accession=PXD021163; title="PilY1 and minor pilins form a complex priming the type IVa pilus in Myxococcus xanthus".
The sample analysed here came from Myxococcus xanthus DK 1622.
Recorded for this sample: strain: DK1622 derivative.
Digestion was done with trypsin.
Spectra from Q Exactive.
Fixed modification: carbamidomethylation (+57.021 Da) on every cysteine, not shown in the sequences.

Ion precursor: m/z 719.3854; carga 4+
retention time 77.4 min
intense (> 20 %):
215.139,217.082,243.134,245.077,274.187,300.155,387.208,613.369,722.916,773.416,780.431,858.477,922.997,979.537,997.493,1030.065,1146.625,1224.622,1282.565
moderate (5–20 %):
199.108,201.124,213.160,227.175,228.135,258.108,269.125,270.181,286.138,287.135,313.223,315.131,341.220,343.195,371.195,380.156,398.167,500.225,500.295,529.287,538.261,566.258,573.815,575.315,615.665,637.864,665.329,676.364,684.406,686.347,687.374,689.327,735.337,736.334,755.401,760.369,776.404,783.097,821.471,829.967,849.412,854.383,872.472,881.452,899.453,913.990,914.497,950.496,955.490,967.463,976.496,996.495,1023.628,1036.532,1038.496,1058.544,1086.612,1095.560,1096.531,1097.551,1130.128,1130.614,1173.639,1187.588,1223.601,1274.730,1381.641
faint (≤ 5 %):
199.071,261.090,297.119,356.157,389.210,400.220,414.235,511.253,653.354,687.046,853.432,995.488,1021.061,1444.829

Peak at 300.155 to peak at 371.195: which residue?
A difference of 71.040 is observed; it matches alanine (A), residue mass 71.037.

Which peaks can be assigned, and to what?
m/z 613.369: y5
m/z 684.406: y6
m/z 821.471: y7
m/z 950.496: y8
m/z 1146.625: y10
m/z 573.815: y10^2+
m/z 1274.730: y11
m/z 637.864: y11^2+
m/z 1444.829: y13
m/z 722.916: y13^2+
m/z 780.431: y14^2+
m/z 829.967: y15^2+
m/z 858.477: y16^2+
m/z 922.997: y17^2+
m/z 615.665: y17^3+
m/z 979.537: y18^2+
m/z 653.354: y18^3+
m/z 1030.065: y19^2+
m/z 687.046: y19^3+
m/z 1086.612: y20^2+
m/z 1130.128: y21^2+
m/z 1173.639: y22^2+
m/z 243.134: b2
m/z 300.155: b3
m/z 371.195: b4
m/z 913.990: y17-H2O^2+
m/z 914.497: y17-NH3^2+
m/z 1021.061: y19-H2O^2+
m/z 511.253: b6-H2O
m/z 899.453: b10-H2O
m/z 215.139: a2
m/z 343.195: a4
m/z 201.124: int SI
m/z 227.175: int IL
m/z 258.108: int EGA
m/z 286.138: int EGV
m/z 287.135: int GAGT
m/z 315.131: int EGAG
m/z 414.235: int DGLK

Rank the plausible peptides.
IEGAGTSSITIEGVDGLKPVEHAILPDR (99%)

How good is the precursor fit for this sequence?
Calculated m/z: 719.3856; error: -0.3 ppm.